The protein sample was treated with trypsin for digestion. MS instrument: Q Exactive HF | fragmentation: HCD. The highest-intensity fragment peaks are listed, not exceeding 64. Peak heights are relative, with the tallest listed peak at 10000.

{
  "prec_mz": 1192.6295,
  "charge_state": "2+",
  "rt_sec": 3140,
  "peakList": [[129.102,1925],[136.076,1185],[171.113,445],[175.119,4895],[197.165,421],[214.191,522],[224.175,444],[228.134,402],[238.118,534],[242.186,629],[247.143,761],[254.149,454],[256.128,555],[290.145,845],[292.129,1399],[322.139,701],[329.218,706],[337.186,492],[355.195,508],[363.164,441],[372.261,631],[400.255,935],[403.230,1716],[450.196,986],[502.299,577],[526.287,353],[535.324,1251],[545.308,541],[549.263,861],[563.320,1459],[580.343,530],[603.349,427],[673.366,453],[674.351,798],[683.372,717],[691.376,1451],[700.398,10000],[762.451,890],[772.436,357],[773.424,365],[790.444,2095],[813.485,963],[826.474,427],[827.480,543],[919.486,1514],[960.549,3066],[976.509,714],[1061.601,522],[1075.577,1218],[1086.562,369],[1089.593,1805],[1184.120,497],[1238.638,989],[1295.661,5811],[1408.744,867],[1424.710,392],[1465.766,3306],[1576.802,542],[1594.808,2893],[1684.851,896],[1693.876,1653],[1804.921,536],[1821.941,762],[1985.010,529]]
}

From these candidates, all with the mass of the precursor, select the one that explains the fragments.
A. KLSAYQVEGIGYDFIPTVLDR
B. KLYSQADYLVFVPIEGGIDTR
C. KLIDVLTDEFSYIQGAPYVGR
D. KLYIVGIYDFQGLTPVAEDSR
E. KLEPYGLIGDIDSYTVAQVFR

Answer: A (KLSAYQVEGIGYDFIPTVLDR). The b and y ions that match come to 28 for A, 4 for B, 3 for C, 2 for D and 3 for E.

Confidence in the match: confident
Peak identities: immonium Y at 136.076, int. GI at 171.113, y1 at 175.119, a2 at 214.191, b2-H2O at 224.175, int. QV at 228.134, b2 at 242.186, y2 at 290.145, int. YQ at 292.129, int. SAY at 322.139, b3 at 329.218, int. AYQ at 363.164, a4 at 372.261, b4 at 400.255, y3 at 403.230, int. SAYQ at 450.196, y4 at 502.299, int. PTVLD at 526.287, a5 at 535.324, b5 at 563.320, y5 at 603.349, b6-H2O at 673.366, b6-NH3 at 674.351, y6-NH3 at 683.372, b6 at 691.376, y6 at 700.398, a7 at 762.451, b7-H2O at 772.436, b7-NH3 at 773.424, b7 at 790.444, y7 at 813.485, b8 at 919.486, y8 at 960.549, b9 at 976.509, a10 at 1061.601, y9 at 1075.577, b10 at 1089.593, p-NH3(2+) at 1184.120, y10 at 1238.638, y11 at 1295.661, y12 at 1408.744, b13 at 1424.710, y13 at 1465.766, y14-H2O at 1576.802, y14 at 1594.808, b15 at 1684.851, y15 at 1693.876, y16-NH3 at 1804.921, y16 at 1821.941, y17 at 1985.010